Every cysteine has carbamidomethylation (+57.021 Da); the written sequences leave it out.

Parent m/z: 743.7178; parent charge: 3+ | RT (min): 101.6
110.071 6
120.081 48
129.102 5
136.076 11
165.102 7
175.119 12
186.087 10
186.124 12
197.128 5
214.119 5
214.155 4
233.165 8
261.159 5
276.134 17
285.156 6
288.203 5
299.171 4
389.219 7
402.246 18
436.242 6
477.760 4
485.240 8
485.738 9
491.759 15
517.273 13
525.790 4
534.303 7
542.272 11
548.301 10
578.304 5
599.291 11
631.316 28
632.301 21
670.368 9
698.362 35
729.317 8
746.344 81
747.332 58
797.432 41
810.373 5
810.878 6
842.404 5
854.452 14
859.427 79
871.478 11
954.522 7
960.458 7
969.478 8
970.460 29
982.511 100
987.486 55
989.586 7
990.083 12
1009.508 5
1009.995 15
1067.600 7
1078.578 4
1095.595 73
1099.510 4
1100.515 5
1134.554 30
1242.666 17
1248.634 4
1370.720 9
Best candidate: ASFVHGVVGQLFQIDNDNIR
Match confidence: 99%
Runners-up: none
Formula: C99H153N29O30
Matched intensity: 79%
Protein's organism: Saccharomyces cerevisiae
Precursor neutral mass: 2228.132 Da
Specificity: one end was not made by the enzyme
Identified fragments:
110.071 6 Imm-H
120.081 48 Imm-F
129.102 5 n/a
136.076 11 n/a
165.102 7 n/a
175.119 12 y1
186.087 10 int GQ
186.124 12 n/a
197.128 5 n/a
214.119 5 n/a
214.155 4 n/a
233.165 8 int LF-CO
261.159 5 int LF
276.134 17 int FQ
285.156 6 int VGQ
288.203 5 y2
299.171 4 int GQL
389.219 7 int QLF
402.246 18 y3
436.242 6 n/a
477.760 4 n/a
485.240 8 y8-H2O(2+)
485.738 9 y8-NH3(2+)
491.759 15 b10(2+)
517.273 13 y4
525.790 4 n/a
534.303 7 n/a
542.272 11 b5
548.301 10 b11(2+)
578.304 5 n/a
599.291 11 b6
631.316 28 y5
632.301 21 n/a
670.368 9 a7
698.362 35 b7
729.317 8 y6-NH3
746.344 81 y6
747.332 58 n/a
797.432 41 b8
810.373 5 n/a
810.878 6 n/a
842.404 5 y7-NH3
854.452 14 b9
859.427 79 y7
871.478 11 n/a
954.522 7 a10
960.458 7 n/a
969.478 8 y8-H2O
970.460 29 y8-NH3
982.511 100 b10
987.486 55 y8
989.586 7 n/a
990.083 12 n/a
1009.508 5 n/a
1009.995 15 n/a
1067.600 7 a11
1078.578 4 b11-NH3
1095.595 73 b11
1099.510 4 n/a
1100.515 5 n/a
1134.554 30 y9
1242.666 17 b12
1248.634 4 n/a
1370.720 9 b13

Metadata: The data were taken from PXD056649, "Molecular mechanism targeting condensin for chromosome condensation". Taxon: Saccharomyces cerevisiae. Purified proteins crosslinked with BS3 (or EDC/NHS), resolved by SDS-PAGE, bands reduced, alkylated, digested with GluC plus trypsin or trypsin only; EASY-Spray 50 cm C18 nanoLC, Orbitrap Fusion Lumos, high/high MS and MS2 in Orbitrap. The sample: material: recombinant full-length Sgo1 with condensin holo-complex; treatment: BS3 crosslinking; extract: gel band, GluC then trypsin digest. The protease used was trypsin. The instrument used was Orbitrap Fusion Lumos.